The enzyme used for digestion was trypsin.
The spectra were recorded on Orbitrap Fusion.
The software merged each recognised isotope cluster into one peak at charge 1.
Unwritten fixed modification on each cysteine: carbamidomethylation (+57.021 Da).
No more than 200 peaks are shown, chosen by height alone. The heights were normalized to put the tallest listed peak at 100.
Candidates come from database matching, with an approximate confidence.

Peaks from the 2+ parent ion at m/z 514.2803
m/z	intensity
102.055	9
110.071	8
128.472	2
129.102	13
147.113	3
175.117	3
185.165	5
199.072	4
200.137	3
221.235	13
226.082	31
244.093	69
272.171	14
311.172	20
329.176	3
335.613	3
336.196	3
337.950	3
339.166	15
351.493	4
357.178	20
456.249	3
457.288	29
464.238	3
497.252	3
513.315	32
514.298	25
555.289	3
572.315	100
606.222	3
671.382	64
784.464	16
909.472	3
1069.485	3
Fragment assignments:
  102.055 a1
  175.117 y1
  226.082 b2-H2O
  244.093 b2
  272.171 y2
  329.176 a3
  336.196 y6 2+
  339.166 b3-H2O
  357.178 b3
  456.249 b4
  457.288 y4
  555.289 y5-NH3
  572.315 y5
  671.382 y6
  784.464 y7
Match: ENIVN[Deamidated]GKPR
Chance of being right: 99%
Elemental formula: C43H74N14O15
Monoisotopic mass: 1026.5458 Da
Precursor mass error: +0.2 ppm
Backbone bonds with an ion: 6 of 8
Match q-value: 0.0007
Neutral mass: 1026.546 Da